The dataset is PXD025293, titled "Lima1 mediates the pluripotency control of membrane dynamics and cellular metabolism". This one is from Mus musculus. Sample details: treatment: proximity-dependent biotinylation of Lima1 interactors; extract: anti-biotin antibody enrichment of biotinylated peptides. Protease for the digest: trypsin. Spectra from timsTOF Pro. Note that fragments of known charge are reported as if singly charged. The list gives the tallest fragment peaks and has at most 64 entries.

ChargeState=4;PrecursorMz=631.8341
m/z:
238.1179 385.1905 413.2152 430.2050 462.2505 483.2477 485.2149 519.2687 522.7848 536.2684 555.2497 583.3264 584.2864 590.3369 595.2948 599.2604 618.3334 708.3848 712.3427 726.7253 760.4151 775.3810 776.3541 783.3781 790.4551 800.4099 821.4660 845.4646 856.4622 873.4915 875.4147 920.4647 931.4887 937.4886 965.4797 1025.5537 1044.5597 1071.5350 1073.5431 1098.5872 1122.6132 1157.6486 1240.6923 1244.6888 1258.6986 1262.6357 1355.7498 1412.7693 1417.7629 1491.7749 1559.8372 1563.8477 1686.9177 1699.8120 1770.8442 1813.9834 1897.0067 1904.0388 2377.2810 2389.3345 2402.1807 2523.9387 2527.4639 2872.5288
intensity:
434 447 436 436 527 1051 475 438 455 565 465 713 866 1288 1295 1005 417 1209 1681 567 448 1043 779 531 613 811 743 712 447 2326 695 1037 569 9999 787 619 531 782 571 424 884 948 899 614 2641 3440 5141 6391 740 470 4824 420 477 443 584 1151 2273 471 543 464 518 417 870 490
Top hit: M(ox)SLHNLAT(-h2o)VFGPTLLRPSEVESK
Reliability: 85%
Lower-ranked matches: none
Modified residues: oxidation on M1 and dehydration on T8
Molecular formula: C112H182N30O34S
Explained intensity: 53%
Backbone bonds with an ion: 14 of 22
Residues the ladder does not order: S2-H4, T8-V9, P17-E19, V20-K23
Peak labels: 462.2505: y4; 483.2477: b9^2; 485.2149: b4; 522.7848: y9^2; 599.2604: b5; 712.3427: b6; 775.3810: y7; 783.3781: b7; 931.4887: y8; 937.4886: a9; 965.4797: b9; 1044.5597: y9; 1157.6486: y10; 1240.6923: y11-18; 1258.6986: y11; 1355.7498: y12; 1412.7693: y13; 1559.8372: y14; 2377.2810: y22